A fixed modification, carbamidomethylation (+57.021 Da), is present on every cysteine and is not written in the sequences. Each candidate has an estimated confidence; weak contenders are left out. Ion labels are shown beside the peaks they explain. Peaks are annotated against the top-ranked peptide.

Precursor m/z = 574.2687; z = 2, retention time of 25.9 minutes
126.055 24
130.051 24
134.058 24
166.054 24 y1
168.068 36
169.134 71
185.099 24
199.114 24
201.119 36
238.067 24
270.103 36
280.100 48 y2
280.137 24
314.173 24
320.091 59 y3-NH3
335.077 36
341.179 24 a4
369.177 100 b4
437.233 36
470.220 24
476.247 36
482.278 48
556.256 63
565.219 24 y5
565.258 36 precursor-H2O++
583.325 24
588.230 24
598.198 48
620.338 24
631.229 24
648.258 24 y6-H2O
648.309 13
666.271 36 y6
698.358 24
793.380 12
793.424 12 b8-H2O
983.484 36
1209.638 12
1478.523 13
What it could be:
#1 DGPVITDLGNM(+15.99), 0.99
Molecular formula: C47H78N12O19S | Calculated monoisotopic mass: 1146.5227 Da | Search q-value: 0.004 | Neutral mass: 1146.523 Da | Peptide ends: one end was not made by the enzyme | Order not shown by the fragments: D1-V4, D7-G9

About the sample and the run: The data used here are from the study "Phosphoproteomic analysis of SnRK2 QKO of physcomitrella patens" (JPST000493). Conditions of this sample: organism: Physcomitrella patens. Digest: trypsin. Instrument: TripleTOF 5600.